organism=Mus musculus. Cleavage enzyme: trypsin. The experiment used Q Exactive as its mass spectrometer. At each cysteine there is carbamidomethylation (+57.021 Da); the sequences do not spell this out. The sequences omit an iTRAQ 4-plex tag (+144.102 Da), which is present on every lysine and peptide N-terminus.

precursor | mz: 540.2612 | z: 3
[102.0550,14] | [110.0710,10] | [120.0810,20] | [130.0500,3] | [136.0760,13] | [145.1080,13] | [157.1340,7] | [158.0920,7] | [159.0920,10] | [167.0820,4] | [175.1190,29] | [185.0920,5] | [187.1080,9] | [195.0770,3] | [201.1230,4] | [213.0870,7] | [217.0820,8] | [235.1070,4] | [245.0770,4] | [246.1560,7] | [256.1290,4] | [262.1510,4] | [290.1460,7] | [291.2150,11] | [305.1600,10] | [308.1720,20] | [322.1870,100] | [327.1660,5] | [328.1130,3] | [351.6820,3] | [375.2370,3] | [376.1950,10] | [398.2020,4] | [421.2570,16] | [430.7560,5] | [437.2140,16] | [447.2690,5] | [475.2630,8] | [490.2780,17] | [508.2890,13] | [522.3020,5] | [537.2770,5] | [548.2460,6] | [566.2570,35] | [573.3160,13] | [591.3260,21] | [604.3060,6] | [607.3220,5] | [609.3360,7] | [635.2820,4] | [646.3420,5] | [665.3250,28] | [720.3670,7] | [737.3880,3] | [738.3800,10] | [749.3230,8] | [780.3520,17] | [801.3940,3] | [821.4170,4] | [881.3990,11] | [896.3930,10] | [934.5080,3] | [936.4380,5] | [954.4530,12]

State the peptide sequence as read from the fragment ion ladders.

The uncharged mass of the precursor at m/z 540.2612 (3+) is 1617.762 Da.

In the y series, reading runs from the C-terminus and begins at water plus a proton (19.018):
y1 175.1190: +156.1012 = R
y2 322.1870: +147.0680 = F
y3 437.2140: +115.0270 = D
y4 566.2570: +129.0430 = E
y5 665.3250: +99.0680 = V
y6 780.3520: +115.0270 = D
y7 881.3990: +101.0470 = T
Mass difference, last y ion to MH+: 737.37 = unidentified residues

b ladder, starting at 1.007 for a proton, read from the N-terminus:
b1 308.1720: +307.1647 = Y with the terminal +144.10
b2 421.2570: +113.0850 = L/I
b3 508.2890: +87.0320 = S
b4 609.3360: +101.0470 = T
b5 738.3800: +129.0440 = E
b7 954.4530: +216.0730 = tentatively D + T, or E + S, order unknown

The assignment is YLSTETDVEDFR, and calculation gives its mass as 1617.764 Da. Note that the steps do not separate L from I.

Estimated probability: 0.99
Assignments: 175.1190 [y1] | 322.1870 [y2] | 437.2140 [y3] | 566.2570 [y4] | 665.3250 [y5] | 780.3520 [y6] | 881.3990 [y7] | 308.1720 [b1] | 421.2570 [b2] | 508.2890 [b3] | 609.3360 [b4] | 738.3800 [b5] | 954.4530 [b7] | 158.0920 [y1-NH3] | 305.1600 [y2-NH3] | 548.2460 [y4-H2O] | 490.2780 [b3-H2O] | 591.3260 [b4-H2O] | 720.3670 [b5-H2O] | 821.4170 [b6-H2O] | 936.4380 [b7-H2O] | 201.1230 [internal LS] | 217.0820 [internal TD] | 245.0770 [internal ED] | 102.0550 [imm. E] | 120.0810 [imm. F] | 136.0760 [imm. Y] | 145.1080 [cleaved tag]